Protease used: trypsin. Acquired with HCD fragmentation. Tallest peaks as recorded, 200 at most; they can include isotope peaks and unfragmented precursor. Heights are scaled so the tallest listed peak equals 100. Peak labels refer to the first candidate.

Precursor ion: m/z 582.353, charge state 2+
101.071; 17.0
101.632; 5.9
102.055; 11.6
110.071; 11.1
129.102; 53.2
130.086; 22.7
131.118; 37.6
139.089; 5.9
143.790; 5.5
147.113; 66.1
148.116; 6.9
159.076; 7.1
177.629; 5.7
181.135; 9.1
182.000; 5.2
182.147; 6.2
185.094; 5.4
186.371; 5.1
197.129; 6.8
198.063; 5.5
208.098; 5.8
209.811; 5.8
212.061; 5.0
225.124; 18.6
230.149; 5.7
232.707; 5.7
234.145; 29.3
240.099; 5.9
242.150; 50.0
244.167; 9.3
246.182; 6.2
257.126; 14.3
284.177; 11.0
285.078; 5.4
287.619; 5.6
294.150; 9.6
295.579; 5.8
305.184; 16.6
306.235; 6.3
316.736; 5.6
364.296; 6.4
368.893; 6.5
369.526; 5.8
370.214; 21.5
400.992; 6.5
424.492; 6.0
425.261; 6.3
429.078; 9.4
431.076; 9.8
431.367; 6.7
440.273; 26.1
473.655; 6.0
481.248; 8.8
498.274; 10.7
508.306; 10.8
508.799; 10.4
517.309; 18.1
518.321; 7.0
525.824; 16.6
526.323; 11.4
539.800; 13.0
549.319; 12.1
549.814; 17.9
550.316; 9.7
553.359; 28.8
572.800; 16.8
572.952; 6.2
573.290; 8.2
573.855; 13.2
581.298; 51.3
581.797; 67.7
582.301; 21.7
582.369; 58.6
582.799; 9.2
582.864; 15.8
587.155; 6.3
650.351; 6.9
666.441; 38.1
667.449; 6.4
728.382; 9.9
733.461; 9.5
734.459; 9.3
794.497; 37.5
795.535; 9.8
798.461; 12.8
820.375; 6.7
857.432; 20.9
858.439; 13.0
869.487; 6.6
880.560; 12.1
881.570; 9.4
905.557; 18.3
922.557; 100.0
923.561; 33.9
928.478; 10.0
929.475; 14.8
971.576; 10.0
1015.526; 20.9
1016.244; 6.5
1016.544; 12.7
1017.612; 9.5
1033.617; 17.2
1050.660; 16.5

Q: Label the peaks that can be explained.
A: 101.071 immonium Q, 110.071 immonium H, 129.102 y1-H2O, 130.086 y1-NH3, 147.113 y1, 148.116 y1 13C, 225.124 b2-NH3, 242.150 b2, 284.177 y2, 370.214 b3, 440.273 y3, 481.248 b4-NH3, 498.274 b4, 553.359 y4, 666.441 y5, 667.449 y5 13C, 794.497 y6, 922.557 y7, 923.561 y7 13C

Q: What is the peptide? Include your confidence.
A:
1) IQQQIIRHK, 0.99

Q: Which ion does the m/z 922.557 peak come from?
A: m/z 922.557 is labelled y7, which refers to the last 7 residues (QQIIRHK), charge 1+.

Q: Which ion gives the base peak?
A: The identity of the m/z 922.557 peak is y7: the last 7 residues (QQIIRHK), charge 1+.

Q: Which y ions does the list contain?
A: y1, y2, y3, y4, y5, y6 and y7.

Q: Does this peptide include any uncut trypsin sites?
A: Number missed: 1, directly after R7.